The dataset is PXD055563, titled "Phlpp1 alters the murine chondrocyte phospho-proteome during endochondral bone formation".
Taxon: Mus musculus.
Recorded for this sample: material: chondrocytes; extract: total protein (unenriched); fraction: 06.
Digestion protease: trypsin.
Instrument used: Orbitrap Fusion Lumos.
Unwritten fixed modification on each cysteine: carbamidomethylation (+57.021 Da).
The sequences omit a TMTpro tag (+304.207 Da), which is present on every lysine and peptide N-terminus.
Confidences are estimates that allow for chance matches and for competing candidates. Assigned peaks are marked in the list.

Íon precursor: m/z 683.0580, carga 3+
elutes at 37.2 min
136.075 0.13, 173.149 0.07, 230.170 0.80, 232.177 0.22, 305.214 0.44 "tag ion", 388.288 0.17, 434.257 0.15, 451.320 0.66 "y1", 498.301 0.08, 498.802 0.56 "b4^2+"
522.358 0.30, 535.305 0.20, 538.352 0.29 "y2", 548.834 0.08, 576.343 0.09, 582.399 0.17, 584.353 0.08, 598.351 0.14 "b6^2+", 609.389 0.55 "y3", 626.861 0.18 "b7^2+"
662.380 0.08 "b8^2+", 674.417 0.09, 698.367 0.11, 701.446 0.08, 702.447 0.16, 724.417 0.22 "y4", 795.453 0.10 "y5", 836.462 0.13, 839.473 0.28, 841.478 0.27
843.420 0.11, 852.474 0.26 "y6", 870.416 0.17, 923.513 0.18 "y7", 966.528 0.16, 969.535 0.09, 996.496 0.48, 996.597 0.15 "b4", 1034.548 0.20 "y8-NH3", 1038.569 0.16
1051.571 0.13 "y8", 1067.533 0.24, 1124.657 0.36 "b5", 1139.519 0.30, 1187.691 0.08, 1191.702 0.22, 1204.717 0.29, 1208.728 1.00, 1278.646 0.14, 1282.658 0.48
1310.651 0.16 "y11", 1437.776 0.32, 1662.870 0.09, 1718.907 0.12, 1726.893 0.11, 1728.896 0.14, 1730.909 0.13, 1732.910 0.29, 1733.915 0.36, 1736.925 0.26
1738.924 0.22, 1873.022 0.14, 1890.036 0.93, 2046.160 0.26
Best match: KGSDQAGADASK
Chance of being right: 99%
PTMs: only the fixed ones
Elemental formula: C68[13C]21H150N18[15N]6O29
Precursor error: -0.3 ppm
Backbone bonds with an ion: 9 of 11
Source protein: Band 4.1-like protein 2 (Epb41l2, O70318)
Protein positions: 13-24
Organism: Mus musculus
Measured neutral mass: 2046.152 Da